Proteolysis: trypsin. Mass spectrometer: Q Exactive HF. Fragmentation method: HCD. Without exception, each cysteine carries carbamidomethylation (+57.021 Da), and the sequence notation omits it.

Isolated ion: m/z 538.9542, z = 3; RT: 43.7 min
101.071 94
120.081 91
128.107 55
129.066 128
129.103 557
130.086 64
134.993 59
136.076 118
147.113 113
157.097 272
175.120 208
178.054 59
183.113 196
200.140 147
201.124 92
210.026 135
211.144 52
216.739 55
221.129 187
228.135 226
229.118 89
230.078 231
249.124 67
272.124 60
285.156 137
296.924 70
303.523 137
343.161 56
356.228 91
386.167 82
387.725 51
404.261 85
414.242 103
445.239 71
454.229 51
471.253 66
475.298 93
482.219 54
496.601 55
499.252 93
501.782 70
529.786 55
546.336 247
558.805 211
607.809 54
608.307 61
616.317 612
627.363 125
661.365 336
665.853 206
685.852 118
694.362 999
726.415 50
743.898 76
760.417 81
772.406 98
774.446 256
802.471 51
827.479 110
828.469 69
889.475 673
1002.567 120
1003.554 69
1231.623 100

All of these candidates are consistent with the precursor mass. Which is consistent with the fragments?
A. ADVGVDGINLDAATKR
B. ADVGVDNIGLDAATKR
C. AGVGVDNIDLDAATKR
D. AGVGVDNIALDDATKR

Choice C (AGVGVDNIDLDAATKR). b and y ions matched to peaks: 9 for A, 9 for B, 22 for C and 18 for D.

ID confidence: very high, 99%
Marked peaks:
mz,ion
175.12,y1
404.26,y3
475.30,y4
546.34,y5
661.37,y6
774.45,y7
387.73,y7^2
889.48,y8
445.24,y8^2
1002.57,y9
501.78,y9^2
558.81,y10^2
1231.62,y11
616.32,y11^2
665.85,y12^2
694.36,y13^2
743.90,y14^2
772.41,y15^2
129.07,b2
228.14,b3
285.16,b4
499.25,b6
607.81,y11-17^2
685.85,y13-17^2
101.07,a2
200.14,a3
471.25,a6
129.10,internal GV-28
157.10,internal GV
201.12,internal ID-28
229.12,internal ID
230.08,internal DN
272.12,internal GVD
343.16,internal DNI
386.17,internal GVDN
608.31,y11-17^2+i